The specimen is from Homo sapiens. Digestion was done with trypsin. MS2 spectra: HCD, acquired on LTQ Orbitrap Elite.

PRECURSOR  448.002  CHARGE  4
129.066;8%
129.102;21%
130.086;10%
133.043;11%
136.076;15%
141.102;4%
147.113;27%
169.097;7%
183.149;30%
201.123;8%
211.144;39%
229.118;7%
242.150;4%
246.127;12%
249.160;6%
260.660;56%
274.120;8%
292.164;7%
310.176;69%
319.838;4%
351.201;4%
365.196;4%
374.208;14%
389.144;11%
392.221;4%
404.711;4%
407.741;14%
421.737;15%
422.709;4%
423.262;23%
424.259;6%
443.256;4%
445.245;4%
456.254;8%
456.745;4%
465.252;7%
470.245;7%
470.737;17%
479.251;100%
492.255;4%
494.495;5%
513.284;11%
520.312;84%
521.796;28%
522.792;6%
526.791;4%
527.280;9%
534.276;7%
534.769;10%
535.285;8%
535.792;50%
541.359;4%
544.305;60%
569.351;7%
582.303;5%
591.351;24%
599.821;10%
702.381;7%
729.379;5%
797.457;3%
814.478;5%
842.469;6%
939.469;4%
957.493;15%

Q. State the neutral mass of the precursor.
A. From (m/z − 1.00728) × 4 we get 1787.979 Da.

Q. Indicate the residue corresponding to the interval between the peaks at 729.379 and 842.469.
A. The separation is 113.090, consistent with leucine or isoleucine (L/I) at residue mass 113.084.

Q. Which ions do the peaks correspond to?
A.
mz,ion
147.113,y1 +K
310.176,y2 +Y
423.262,y3 +L
520.312,y4 +P
260.660,y4++
591.351,y5 +A
569.351,b5
729.379,b6 +C(+57.02)
365.196,b6++
842.469,b7 +L
421.737,b7++
957.493,b8 +D
479.251,b8++
319.838,b8+++
535.792,b9++ +L
599.821,b10++ +Q
129.102,y1-H2O
130.086,y1-NH3
292.164,y2-H2O
702.381,y6-NH3
521.796,y9-H2O++
470.245,b8-H2O++
470.737,b8-NH3++
526.791,b9-H2O++
527.280,b9-NH3++
541.359,a5
814.478,a7
141.102,AP-CO internal
169.097,AP internal
183.149,PL-CO internal
201.123,LD-CO internal
211.144,PL internal
229.118,LD internal
242.150,LQ internal
246.127,IC(+57.02)-CO internal
274.120,IC(+57.02) internal
374.208,PLY internal
445.245,APLY internal
133.043,C(cam) immonium
136.076,Y immonium

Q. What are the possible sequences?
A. NGRKIC(+57.02)LDLQAPLYK [99%]

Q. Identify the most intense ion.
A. Ion b8++ is the peak at m/z 479.251: the first 8 residues (NGRKICLD), charge 2+.